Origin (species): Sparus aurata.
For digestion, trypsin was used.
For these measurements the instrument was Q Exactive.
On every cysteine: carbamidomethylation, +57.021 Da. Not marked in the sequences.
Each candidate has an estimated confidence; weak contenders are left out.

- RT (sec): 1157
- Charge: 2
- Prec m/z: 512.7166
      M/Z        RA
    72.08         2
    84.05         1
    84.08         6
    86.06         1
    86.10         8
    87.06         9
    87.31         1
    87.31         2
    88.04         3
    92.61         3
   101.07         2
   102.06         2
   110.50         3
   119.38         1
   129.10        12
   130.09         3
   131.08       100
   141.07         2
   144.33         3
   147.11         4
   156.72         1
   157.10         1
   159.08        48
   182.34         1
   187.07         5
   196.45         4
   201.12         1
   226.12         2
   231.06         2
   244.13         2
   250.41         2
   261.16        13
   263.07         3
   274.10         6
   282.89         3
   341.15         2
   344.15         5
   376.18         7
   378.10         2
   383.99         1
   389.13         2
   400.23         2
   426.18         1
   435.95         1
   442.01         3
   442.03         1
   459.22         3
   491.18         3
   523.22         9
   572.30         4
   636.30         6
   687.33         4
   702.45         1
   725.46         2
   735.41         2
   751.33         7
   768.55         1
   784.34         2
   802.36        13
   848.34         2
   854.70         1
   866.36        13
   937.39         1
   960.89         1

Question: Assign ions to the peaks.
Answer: 147.11: y1 +K | 261.16: y2 +N | 376.18: y3 +D | 523.22: y4 +M[Oxidation] | 636.30: y5 +L | 751.33: y6 +D | 866.36: y7 +D | 937.39: y8 +A | 159.08: b2 +SA | 274.10: b3 +D | 389.13: b4 +D | 129.10: y1-H2O | 130.09: y1-NH3 | 244.13: y2-NH3 | 459.22: y4-CH4SO | 572.30: y5-CH4SO | 687.33: y6-CH4SO | 802.36: y7-CH4SO | 848.34: y7-H2O | 141.07: b2-H2O | 131.08: a2 | 187.07: AD internal | 231.06: DD internal | 263.07: M[Oxidation]D internal | 344.15: DDL internal | 491.18: DDLM[Oxidation] internal | 84.08: K-NH3 immonium | 86.10: L/I immonium | 87.06: N immonium | 88.04: D immonium

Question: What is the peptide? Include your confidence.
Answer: SADDLM[Oxidation]DNK 99%

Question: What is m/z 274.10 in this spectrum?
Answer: m/z 274.10 is due to b3, that is, the first 3 residues (SAD), charge 1+.